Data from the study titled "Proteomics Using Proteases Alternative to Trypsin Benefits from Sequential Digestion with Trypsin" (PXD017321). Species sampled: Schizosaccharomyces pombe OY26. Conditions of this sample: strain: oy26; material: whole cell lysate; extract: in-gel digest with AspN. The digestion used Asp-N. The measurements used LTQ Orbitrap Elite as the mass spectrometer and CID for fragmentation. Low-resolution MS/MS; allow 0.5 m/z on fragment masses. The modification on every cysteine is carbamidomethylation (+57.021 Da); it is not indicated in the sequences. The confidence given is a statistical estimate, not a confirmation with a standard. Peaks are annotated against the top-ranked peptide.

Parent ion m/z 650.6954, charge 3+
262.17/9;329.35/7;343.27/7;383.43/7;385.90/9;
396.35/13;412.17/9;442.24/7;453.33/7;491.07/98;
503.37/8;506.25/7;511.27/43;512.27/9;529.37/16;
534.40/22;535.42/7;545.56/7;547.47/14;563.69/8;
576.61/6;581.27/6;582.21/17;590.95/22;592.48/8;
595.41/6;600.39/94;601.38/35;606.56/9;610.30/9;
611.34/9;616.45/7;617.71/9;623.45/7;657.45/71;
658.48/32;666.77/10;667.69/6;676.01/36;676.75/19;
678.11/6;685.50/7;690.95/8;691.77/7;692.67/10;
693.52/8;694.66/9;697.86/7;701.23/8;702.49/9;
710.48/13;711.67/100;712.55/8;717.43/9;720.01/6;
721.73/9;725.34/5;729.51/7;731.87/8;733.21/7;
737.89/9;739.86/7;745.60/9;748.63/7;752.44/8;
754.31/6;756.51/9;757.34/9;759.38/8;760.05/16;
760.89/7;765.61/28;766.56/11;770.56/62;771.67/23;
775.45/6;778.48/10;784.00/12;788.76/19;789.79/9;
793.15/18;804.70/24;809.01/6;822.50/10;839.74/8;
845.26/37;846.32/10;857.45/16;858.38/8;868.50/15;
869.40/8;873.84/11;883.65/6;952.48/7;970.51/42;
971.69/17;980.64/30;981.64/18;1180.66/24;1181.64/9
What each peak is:
y2 262.17
y6++ 329.35
b3 343.27
y7++ 385.90
y9++ 491.07
y4 503.37
b5-H2O 511.27
b5 529.37
b10++ 534.40
y10++ 547.47
b11++ 590.95
y5 or b6 600.39
y6 657.45
y6 13C 658.48
y12++ or b13++ 676.01
y13++ 711.67
b7 729.51
y7 770.56
y7 13C 771.67
b15++ 788.76
y15++ 804.70
b16++ 845.26
b8 857.45
b8 13C 858.38
y16++ 868.50
b17++ 873.84
y8 883.65
b9-H2O 952.48
b9 970.51
b9 13C 971.69
y9 980.64
y9 13C 981.64
b11 1180.66
b11 13C 1181.64
Peptide: DVQSVAEQLPILGPKIGW [99%]
Modifications: none
Formula: C90H144N22O26
Theoretical neutral mass: 1949.0622 Da
Precursor mass error: +1.1 ppm
Intensity explained: 61%
Bond coverage: 13 of 17
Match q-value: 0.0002
Protein's organism: Schizosaccharomyces pombe
Precursor neutral mass: 1949.064 Da
Stretches of unproven order: D1-V2, S4-V5, A6-E7, G13-P14